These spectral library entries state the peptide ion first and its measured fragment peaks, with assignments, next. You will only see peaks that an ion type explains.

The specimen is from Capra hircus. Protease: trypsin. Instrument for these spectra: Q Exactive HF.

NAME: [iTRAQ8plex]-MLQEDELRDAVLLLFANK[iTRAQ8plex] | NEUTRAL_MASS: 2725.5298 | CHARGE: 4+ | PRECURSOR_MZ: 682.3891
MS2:
102.055; 22 imm(E) / 186.088; 27 int(AN) / 191.118; 109 int(FA-CO) / 199.181; 37 int(LL-CO) / 219.113; 61 int(FA) /
227.175; 31 int(LL) / 233.164; 71 int(LF-CO) / 261.160; 47 int(LF) / 305.209; 137 whole tag / 408.253; 28 a1 /
436.249; 263 b1 / 451.314; 302 y1 / 521.336; 25 a2 / 548.335; 82 y2-NH3 / 549.332; 145 b2 /
565.357; 393 y2 / 619.369; 55 y3-NH3 / 636.394; 344 y3 / 660.349; 35 b8^2 / 677.393; 51 b3 /
709.352; 35 b9-NH3^2 / 717.864; 326 b9^2 / 753.380; 676 b10^2 / 766.436; 32 y4-NH3 / 783.466; 181 y4 /
794.412; 26 b11-NH3^2 / 802.915; 1000 b11^2 / 806.437; 33 b4 / 850.946; 19 b12-NH3^2 / 859.459; 905 b12^2 /
896.547; 35 y5 / 907.484; 21 b13-NH3^2 / 915.998; 311 b13^2 / 921.462; 86 b5 / 972.542; 40 b14^2 /
1050.499; 69 b6 / 1604.817; 33 b11
Certainty: 99%

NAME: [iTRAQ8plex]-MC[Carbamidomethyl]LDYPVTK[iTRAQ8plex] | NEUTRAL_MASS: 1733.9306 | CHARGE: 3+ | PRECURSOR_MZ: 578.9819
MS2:
104.053; 28 imm(M) / 133.043; 135 imm(C(cam)) / 136.076; 1000 imm(Y) / 169.133; 374 int(PV-CO) / 197.128; 168 int(PV) /
246.126; 36 int(C[Carbamidomethyl]L-CO) / 274.122; 29 int(C[Carbamidomethyl]L) / 305.208; 155 whole tag / 365.740; 21 y4-H2O^2 / 374.746; 47 y4^2 /
389.149; 74 int(C[Carbamidomethyl]LD) / 408.256; 57 a1 / 436.249; 387 b1 / 451.314; 285 y1 / 505.272; 103 y6-NH3^2 /
534.349; 22 y2-H2O / 552.362; 444 y2 / 568.283; 74 a2 / 596.280; 197 b2 / 651.430; 116 y3 /
681.365; 42 a3 / 709.362; 62 b3 / 748.482; 125 y4 / 824.390; 733 b4 / 959.459; 85 a5 /
987.454; 101 b5
Certainty: 99%

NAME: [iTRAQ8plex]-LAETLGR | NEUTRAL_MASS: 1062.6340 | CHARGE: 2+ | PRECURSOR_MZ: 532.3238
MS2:
102.055; 151 imm(E) / 112.087; 191 imm(R-NH3) / 158.093; 354 y1-NH3 / 175.119; 646 y1 / 215.115; 220 y2-NH3 /
232.140; 262 y2 / 233.146; 102 y2 13C / 328.200; 88 y3-NH3 / 345.226; 132 y3 / 390.295; 159 a1 /
418.293; 1000 b1 / 446.273; 464 y4 / 489.332; 215 b2 / 557.303; 73 y5-H2O / 575.317; 222 y5 /
618.375; 311 b3 / 646.353; 618 y6 / 701.408; 156 b4-H2O / 719.414; 124 b4
Certainty: 98%

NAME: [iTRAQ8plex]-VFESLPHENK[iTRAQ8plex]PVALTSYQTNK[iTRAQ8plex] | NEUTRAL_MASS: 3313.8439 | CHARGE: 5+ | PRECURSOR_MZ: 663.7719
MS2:
101.071; 208 imm(Q) / 102.055; 47 imm(E) / 110.071; 129 imm(H) / 136.076; 1000 imm(Y) / 169.134; 76 int(PV-CO) /
197.129; 57 int(PV) / 207.125; 69 int(PH-CO) / 223.108; 128 int(SY-CO) / 235.117; 105 int(PH) / 251.104; 38 int(SY) /
268.166; 148 int(PVA) / 305.209; 247 whole tag / 325.197; 44 y3-NH3^2 / 364.158; 71 int(PHE) / 388.732; 52 y4-H2O^2 /
404.277; 354 b1 / 451.314; 373 y1 / 547.347; 51 y2-H2O / 548.336; 71 y2-NH3 / 551.345; 96 b2 /
557.811; 105 b7^2 / 565.357; 266 y2 / 597.339; 587 b10^3 / 622.333; 85 b8^2 / 629.689; 54 b11^3 /
648.393; 41 y3-H2O / 649.381; 39 y3-NH3 / 666.407; 259 y3 / 676.393; 39 int(ENK[iTRAQ8plex]) / 679.358; 89 b9^2 /
680.388; 180 b3 / 686.392; 377 b13^3 / 724.089; 97 b14^3 / 749.409; 154 b4-H2O / 767.418; 213 b4 /
777.438; 89 y4-NH3 / 794.456; 42 y4 / 852.506; 72 a5 / 862.493; 116 b5-H2O / 880.505; 305 b5 /
895.500; 112 b10^2 / 910.497; 69 int(PHENK[iTRAQ8plex])
Certainty: 99%

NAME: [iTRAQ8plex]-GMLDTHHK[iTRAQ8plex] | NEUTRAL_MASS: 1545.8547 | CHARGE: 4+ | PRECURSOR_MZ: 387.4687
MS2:
104.053; 492 imm(M) / 110.071; 1000 imm(H) / 211.119; 24 int(TH-CO) / 239.114; 83 int(TH) / 294.690; 219 y2^2 /
305.210; 66 whole tag / 362.230; 879 b1 / 363.224; 146 y3^2 / 413.744; 47 y4^2 / 451.314; 305 y1 /
462.256; 28 y5-H2O^2 / 465.276; 107 a2 / 471.258; 55 y5^2 / 493.269; 142 b2 / 527.798; 32 y6^2 /
588.372; 284 y2
Certainty: 99%

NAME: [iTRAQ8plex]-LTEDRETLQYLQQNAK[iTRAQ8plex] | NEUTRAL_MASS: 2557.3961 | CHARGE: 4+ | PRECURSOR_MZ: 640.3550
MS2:
101.071; 421 imm(Q) / 102.055; 35 imm(E) / 136.076; 853 imm(Y) / 242.150; 61 int(LQ) / 305.209; 166 whole tag /
390.299; 32 a1 / 418.293; 170 b1 / 451.315; 354 y1 / 522.352; 171 y2 / 524.781; 50 b6^2 /
566.294; 61 b7-H2O^2 / 575.304; 209 b7^2 / 619.367; 47 y3-NH3 / 622.841; 36 b8-H2O^2 / 631.847; 269 b8^2 /
636.395; 125 y3 / 648.378; 31 b3 / 686.877; 25 b9-H2O^2 / 687.368; 27 b9-NH3^2 / 695.876; 1000 b9^2 /
747.430; 78 y4-NH3 / 763.409; 190 b4 / 777.407; 256 b10^2 / 833.956; 39 b11^2 / 875.487; 33 y5-NH3 /
1149.600; 28 b7 / 1262.691; 66 b8 / 1390.751; 72 b9
Certainty: 99%